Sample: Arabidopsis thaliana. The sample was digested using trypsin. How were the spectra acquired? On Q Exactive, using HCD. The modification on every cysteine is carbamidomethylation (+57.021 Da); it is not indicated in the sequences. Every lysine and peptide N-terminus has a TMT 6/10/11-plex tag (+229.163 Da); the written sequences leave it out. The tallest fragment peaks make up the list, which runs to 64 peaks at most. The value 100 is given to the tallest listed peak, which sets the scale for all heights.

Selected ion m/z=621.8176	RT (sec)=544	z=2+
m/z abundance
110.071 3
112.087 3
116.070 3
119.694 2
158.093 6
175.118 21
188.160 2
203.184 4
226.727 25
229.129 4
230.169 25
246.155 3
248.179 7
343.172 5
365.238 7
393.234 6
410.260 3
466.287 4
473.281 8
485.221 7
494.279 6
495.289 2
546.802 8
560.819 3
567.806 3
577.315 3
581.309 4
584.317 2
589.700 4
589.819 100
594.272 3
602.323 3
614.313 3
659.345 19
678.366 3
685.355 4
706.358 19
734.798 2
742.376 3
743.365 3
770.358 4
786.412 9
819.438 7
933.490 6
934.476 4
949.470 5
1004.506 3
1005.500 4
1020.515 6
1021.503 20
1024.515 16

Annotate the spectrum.
immonium R-NH3 at 112.087; y1-NH3 at 158.093; y1 at 175.118; y2-NH3 at 229.129; whole tag at 230.169; y2 at 246.155; y3-NH3 at 343.172; a1 at 365.238; b1 at 393.234; a2 at 466.287; y4 at 473.281; b2 at 494.279; b2 13C at 495.289; b3-CH4SO at 577.315; y5-H2O at 584.317; parent-CH4SO++ at 589.819; y5 at 602.323; y6-CH4SO at 685.355; b4-CH4SO at 706.358; b4 at 770.358; y7-CH4SO at 786.412; b5-CH4SO at 819.438; b6-CH4SO at 933.490

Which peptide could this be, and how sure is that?
YTM(+15.99)EINAR
Posterior probability: 99%

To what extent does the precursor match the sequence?
The calculated m/z comes out at 621.8211, for an error of -5.7 ppm.

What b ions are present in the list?
b1, b2 and b4.